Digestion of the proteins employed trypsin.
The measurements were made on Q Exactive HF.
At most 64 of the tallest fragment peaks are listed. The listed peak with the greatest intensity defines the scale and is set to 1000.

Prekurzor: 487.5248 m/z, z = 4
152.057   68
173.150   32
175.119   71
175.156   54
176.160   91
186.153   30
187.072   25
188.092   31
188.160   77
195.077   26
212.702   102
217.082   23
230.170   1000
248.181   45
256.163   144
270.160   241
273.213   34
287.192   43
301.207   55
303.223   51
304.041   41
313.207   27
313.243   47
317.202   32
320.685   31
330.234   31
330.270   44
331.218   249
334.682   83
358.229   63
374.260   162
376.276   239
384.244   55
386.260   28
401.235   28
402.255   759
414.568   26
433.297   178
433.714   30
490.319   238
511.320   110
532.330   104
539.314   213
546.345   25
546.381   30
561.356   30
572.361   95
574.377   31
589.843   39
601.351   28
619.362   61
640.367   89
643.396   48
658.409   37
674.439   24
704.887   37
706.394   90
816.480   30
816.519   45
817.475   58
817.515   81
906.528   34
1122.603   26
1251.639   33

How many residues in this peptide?
Number of residues: 12.

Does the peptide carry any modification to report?
Reportable modification: yes; a TMT 6/10/11-plex tag on the N-terminus, a TMT 6/10/11-plex tag on K7 and a TMT 6/10/11-plex tag on K12.

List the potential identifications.
[TMT6plex]-TAHETDK[TMT6plex]SEGGK[TMT6plex]
Match confidence: secure

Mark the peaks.
376.28 (y1+ +K[TMT6plex]), 433.30 (y2+ +G), 490.32 (y3+ +G), 619.36 (y4+ +E), 706.39 (y5+ +S), 532.33 (y6++ +K[TMT6plex]), 589.84 (y7++ +D), 640.37 (y8++ +T), 704.89 (y9++ +E), 331.22 (b1+ +[TMT6plex]-T), 402.26 (b2+ +A), 539.31 (b3+ +H), 270.16 (b3++), 334.68 (b4++ +E), 414.57 (b7+++ +TDK[TMT6plex]), 601.35 (y4-H2O+), 384.24 (b2-H2O+), 433.71 (b6-H2O++), 303.22 (a1+), 374.26 (a2+), 511.32 (a3+), 187.07 (internal EG), 217.08 (internal TD), 230.17 (intact tag)

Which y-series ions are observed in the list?
y1, y2, y3, y4, y5, y6, y7, y8 and y9.

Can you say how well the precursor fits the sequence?
Error in ppm: +1.2 (calculated m/z 487.5242).

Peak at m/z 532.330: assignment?
The ion y6++ gives the peak at m/z 532.330; it corresponds to the last 6 residues (KSEGGK), charge 2+.